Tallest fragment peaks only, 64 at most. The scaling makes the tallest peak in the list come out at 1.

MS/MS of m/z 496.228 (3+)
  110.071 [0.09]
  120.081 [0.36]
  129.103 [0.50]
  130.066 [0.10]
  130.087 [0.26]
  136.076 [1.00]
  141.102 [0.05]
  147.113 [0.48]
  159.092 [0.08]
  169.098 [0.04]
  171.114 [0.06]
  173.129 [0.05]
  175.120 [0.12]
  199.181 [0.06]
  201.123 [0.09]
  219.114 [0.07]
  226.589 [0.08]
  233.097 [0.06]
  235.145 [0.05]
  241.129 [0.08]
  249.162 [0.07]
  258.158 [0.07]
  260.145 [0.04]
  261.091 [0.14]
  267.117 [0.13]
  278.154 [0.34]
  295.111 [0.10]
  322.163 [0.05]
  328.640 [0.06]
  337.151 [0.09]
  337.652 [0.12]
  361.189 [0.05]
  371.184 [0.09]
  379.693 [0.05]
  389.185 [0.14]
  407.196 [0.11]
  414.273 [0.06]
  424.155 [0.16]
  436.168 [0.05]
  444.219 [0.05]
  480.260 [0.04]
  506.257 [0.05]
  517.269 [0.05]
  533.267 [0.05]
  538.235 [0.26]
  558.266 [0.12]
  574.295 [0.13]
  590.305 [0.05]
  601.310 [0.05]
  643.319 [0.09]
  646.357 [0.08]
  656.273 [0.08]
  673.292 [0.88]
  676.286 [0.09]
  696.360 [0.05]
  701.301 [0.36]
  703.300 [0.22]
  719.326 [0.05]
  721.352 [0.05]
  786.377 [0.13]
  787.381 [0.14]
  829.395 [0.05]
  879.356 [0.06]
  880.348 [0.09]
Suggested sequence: TREGNDLYMEMK
Probability: 99%
Mods: none
Monoisotopic mass: 1485.6592 Da
Share of listed intensity explained: 64%
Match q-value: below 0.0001
Protein match: ATP synthase subunit beta, chloroplastic (atpB, P19366)
Protein positions: 206-217
Residues the ladder does not order: T1-R2, E3-G4
Peak labels:
  110.071 [0.09] <n/a>
  120.081 [0.36] <n/a>
  129.103 [0.50] <y1-H2O>
  130.066 [0.10] <n/a>
  130.087 [0.26] <y1-NH3>
  136.076 [1.00] <Y immonium>
  141.102 [0.05] <n/a>
  147.113 [0.48] <y1>
  159.092 [0.08] <n/a>
  169.098 [0.04] <n/a>
  171.114 [0.06] <n/a>
  173.129 [0.05] <n/a>
  175.120 [0.12] <n/a>
  199.181 [0.06] <n/a>
  201.123 [0.09] <n/a>
  219.114 [0.07] <n/a>
  226.589 [0.08] <n/a>
  233.097 [0.06] <int(ME-CO)>
  235.145 [0.05] <n/a>
  241.129 [0.08] <b2-NH3>
  249.162 [0.07] <n/a>
  258.158 [0.07] <b2>
  260.145 [0.04] <y2-H2O>
  261.091 [0.14] <int(ME)>
  267.117 [0.13] <int(YM-CO)>
  278.154 [0.34] <y2>
  295.111 [0.10] <int(YM)>
  322.163 [0.05] <n/a>
  328.640 [0.06] <b6-NH3++>
  337.151 [0.09] <b6++>
  337.652 [0.12] <n/a>
  361.189 [0.05] <n/a>
  371.184 [0.09] <n/a>
  379.693 [0.05] <n/a>
  389.185 [0.14] <y3-H2O>
  407.196 [0.11] <y3>
  414.273 [0.06] <n/a>
  424.155 [0.16] <int(YME)>
  436.168 [0.05] <n/a>
  444.219 [0.05] <b4>
  480.260 [0.04] <n/a>
  506.257 [0.05] <n/a>
  517.269 [0.05] <n/a>
  533.267 [0.05] <n/a>
  538.235 [0.26] <y4>
  558.266 [0.12] <b5>
  574.295 [0.13] <n/a>
  590.305 [0.05] <n/a>
  601.310 [0.05] <n/a>
  643.319 [0.09] <n/a>
  646.357 [0.08] <n/a>
  656.273 [0.08] <b6-NH3>
  673.292 [0.88] <b6>
  676.286 [0.09] <n/a>
  696.360 [0.05] <n/a>
  701.301 [0.36] <y5>
  703.300 [0.22] <n/a>
  719.326 [0.05] <n/a>
  721.352 [0.05] <n/a>
  786.377 [0.13] <b7>
  787.381 [0.14] <n/a>
  829.395 [0.05] <n/a>
  879.356 [0.06] <n/a>
  880.348 [0.09] <n/a>

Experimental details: The analysed material came from Arabidopsis thaliana. The study asks how state transitions affect thylakoid protein turnover in Arabidopsis. In vivo 15N labelling was used to measure turnover rates in wild type Col-0 and in stn7-1 and tap38-1 knockout mutants, which are locked in State I and State II respectively. Only two wild-type runs, at labelling time points T0 and T1, are present here. The sample: strain: Col-0; genotype: wild type; treatment: 15N metabolic labelling. The digesting enzyme was trypsin. MS/MS on Orbitrap Exploris 240, fragmentation by HCD.